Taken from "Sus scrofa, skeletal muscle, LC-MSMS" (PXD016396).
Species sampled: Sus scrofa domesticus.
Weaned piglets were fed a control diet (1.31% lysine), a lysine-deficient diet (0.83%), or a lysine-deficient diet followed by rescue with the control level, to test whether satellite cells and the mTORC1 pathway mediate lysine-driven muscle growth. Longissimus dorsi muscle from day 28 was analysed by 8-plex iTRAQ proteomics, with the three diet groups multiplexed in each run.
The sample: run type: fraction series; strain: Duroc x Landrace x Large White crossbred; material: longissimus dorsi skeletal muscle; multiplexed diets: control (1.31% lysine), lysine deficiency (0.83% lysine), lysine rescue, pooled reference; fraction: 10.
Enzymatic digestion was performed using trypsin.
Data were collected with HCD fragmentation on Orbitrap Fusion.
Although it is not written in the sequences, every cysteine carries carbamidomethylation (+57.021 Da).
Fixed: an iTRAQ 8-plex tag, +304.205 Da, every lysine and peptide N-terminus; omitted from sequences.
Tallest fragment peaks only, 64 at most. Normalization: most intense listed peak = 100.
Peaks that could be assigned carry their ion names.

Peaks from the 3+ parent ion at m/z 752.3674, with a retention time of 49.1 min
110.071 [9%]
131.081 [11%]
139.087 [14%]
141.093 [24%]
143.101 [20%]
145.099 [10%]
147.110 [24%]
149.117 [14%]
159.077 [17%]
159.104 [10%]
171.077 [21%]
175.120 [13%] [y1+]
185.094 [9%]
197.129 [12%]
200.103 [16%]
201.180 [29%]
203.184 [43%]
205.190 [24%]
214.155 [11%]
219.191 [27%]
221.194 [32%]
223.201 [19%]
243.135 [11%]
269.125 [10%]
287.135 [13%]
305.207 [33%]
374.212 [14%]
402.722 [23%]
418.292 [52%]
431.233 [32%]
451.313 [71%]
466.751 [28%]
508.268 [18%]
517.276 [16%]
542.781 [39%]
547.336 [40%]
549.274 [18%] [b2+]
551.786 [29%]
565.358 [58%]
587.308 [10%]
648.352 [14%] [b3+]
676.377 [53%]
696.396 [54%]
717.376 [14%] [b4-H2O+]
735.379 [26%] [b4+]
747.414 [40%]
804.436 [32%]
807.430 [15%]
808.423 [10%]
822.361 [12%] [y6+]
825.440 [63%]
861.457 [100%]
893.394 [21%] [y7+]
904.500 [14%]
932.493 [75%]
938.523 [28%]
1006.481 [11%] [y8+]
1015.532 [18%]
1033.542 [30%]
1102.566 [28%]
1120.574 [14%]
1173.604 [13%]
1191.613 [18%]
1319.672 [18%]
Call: EDVSPSTTQLAMECVQR
How sure: good
Other contenders: none in contention
Chemical formula: C85[13C]7H155N26[15N]O34S2
Calculated mass: 2254.0876 Da
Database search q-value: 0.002
Precursor neutral mass: 2254.080 Da
Probably mixed in: LEEAGGATSAQIEMNK/3 at m/z 753.07, with b2+ (547.336); y2+ (565.358); b3+ (676.377); b4+ (747.414); b5+ (804.436); y4+ (825.440); b6+ (861.457); b7+ (932.493); y5+ (938.523); b8+ (1033.542); b9+ (1120.574); b10+ (1191.613); b11+ (1319.672)